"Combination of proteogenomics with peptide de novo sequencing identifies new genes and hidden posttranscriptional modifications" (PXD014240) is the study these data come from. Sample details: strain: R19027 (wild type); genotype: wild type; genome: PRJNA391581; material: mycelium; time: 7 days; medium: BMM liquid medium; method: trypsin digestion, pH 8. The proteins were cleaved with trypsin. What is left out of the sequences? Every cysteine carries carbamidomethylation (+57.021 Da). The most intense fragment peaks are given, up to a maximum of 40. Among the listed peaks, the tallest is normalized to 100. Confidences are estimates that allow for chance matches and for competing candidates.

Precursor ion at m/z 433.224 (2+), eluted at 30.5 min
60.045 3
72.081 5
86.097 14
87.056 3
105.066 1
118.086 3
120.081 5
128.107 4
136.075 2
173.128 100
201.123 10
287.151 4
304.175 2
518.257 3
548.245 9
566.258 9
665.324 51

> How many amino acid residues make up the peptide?
7 residues long.

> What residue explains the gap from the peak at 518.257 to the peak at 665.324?
gap=147.067; residue=phenylalanine (F); residue mass=147.068

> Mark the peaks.
118.09 -> y1, 518.26 -> y4, 665.32 -> y5, 201.12 -> b2, 60.05 -> a1, 173.13 -> a2, 304.18 -> int FR, 548.25 -> int FRED, 72.08 -> Imm-V, 86.10 -> Imm-L/I, 120.08 -> Imm-F

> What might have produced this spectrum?
  SIFREDV - 0.95

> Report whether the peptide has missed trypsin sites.
Uncut after R4; total 1.

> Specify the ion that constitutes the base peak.
The peak at m/z 173.128 comes from a2, that is, the first 2 residues (SI), charge 1+, minus CO.

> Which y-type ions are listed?
y1, y4 and y5.